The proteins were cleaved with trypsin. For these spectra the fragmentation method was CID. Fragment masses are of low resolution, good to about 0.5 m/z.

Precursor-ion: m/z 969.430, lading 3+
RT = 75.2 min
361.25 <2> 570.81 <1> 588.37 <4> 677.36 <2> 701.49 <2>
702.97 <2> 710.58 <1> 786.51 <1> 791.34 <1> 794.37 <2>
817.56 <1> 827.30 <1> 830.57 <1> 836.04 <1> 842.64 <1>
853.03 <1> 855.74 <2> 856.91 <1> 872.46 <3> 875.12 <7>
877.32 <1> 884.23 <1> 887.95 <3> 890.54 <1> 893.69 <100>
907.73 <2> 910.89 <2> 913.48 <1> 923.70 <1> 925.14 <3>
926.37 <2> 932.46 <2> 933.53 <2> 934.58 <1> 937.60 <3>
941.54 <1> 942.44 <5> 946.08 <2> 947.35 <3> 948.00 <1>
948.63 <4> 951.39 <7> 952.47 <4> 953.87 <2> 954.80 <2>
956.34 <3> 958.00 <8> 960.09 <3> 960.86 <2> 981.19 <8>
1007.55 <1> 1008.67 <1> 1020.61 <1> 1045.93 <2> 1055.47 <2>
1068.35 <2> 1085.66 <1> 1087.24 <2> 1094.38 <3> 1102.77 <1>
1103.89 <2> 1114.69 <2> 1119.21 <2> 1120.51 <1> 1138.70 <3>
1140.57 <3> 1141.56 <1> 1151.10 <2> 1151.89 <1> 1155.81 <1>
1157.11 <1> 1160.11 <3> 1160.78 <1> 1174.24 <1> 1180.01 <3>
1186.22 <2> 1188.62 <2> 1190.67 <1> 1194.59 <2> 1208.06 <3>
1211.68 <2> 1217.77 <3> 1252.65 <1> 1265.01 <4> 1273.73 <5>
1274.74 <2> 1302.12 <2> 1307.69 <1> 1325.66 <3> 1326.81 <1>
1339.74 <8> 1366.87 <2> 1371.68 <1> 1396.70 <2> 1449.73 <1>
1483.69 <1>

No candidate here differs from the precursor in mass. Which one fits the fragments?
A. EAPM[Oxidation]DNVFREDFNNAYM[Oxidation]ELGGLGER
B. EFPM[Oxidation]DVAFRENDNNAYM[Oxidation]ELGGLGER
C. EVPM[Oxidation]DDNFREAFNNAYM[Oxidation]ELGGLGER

C fits best. b and y ions matched to peaks: 17 for A, 17 for B and 24 for C.

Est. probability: 99%
Ions assigned: 701.49 y7, 1140.57 y10, 1325.66 y12, 1217.77 y21++, 1339.74 y23++, 1188.62 b20++, 1273.73 b22++, 1366.87 b24++, 947.35 b8-NH3, 893.69 y23+++ or y16++, 1141.56 y10 isotope, 1326.81 y12 isotope